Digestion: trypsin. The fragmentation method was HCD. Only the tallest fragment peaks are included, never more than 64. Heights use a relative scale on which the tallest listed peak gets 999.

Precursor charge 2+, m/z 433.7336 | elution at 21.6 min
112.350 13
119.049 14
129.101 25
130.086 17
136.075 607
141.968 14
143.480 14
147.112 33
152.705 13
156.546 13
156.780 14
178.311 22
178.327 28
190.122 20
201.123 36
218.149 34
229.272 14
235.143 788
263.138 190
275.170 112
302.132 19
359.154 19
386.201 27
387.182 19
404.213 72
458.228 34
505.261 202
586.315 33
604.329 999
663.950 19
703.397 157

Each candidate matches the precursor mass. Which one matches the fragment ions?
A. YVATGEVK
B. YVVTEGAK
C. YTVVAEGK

B, YVVTEGAK. The b and y ions that match come to 4 for A, 8 for B and 3 for C.

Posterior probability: 99%
Fragment assignments: {"y1 +K": 147.112, "y2 +A": 218.149, "y3 +G": 275.170, "y4 +E": 404.213, "y5 +T": 505.261, "y6 +V": 604.329, "y7 +V": 703.397, "b2 +YV": 263.138, "y1-H2O": 129.101, "y1-NH3": 130.086, "y2-NH3": 201.123, "y4-H2O": 386.201, "y6-H2O": 586.315, "a2": 235.143, "int(TEGA)": 359.154, "immonium Y": 136.075}